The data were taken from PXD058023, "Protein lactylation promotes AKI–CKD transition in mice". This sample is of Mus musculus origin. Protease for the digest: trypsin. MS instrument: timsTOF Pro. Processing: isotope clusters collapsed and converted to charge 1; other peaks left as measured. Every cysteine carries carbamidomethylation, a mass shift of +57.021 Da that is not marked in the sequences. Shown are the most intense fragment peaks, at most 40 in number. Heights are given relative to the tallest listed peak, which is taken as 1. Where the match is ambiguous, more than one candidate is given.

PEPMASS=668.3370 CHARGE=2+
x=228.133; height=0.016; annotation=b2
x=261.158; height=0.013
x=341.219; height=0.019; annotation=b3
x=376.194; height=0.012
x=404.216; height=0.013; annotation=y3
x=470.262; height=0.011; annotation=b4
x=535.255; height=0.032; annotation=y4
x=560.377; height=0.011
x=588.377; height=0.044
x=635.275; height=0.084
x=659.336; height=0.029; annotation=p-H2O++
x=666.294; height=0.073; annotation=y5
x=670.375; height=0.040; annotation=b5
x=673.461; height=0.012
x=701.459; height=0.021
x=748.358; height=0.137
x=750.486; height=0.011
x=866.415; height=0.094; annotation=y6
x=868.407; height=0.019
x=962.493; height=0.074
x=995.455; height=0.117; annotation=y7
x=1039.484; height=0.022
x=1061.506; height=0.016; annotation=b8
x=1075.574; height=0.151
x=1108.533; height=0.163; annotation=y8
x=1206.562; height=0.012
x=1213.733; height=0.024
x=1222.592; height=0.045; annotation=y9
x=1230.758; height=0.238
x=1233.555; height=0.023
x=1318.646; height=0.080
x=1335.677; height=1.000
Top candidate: LNLEK[+72.0211]MMEQK
Confidence in the match: 90%
Monoisotopic mass: 1334.6574 Da
Error: +1.5 ppm
Explained intensity: 25%
Bonds covered: 8 of 9
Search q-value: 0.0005
Precursor neutral mass: 1334.659 Da